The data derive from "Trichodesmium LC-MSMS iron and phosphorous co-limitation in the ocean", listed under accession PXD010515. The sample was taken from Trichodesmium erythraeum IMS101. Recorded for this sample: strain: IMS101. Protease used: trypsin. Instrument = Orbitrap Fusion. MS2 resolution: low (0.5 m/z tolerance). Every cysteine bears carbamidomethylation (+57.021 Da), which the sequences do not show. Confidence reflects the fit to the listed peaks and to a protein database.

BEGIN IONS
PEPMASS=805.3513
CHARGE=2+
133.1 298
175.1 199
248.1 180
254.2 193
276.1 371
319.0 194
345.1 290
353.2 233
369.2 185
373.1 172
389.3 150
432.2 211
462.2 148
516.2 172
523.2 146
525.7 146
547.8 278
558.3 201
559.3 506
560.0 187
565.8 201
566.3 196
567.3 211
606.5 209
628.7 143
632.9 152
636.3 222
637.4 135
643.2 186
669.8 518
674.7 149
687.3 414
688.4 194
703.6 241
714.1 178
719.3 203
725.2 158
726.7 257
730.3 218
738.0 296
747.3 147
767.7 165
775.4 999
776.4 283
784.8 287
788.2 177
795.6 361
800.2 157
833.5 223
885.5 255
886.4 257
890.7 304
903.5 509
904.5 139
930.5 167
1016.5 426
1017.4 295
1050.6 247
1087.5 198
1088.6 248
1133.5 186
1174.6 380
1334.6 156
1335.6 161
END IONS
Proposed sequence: DCCSALQSEGIVDR, 99%
Chemical formula: C62H104N20O26S2
Theoretical neutral mass: 1608.6872 Da
Matched intensity: 35%
Bond coverage: 10 of 13
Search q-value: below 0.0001
From protein: Glycosyl transferase, family 2 (Tery_2525, Q111U4)
Position in protein: 65-78
Annotated peaks: 175.1 y1 | 248.1 a2 | 276.1 b2 | 389.3 y3 | 523.2 b4 | 559.3 y5 | 688.4 y6 | 775.4 y7 | 776.4 y7 13C | 886.4 y8-NH3 | 903.5 y8 | 904.5 y8 13C | 1016.5 y9 | 1017.4 y9 13C | 1087.5 y10 | 1174.6 y11 | 1334.6 y12 | 1335.6 y12 13C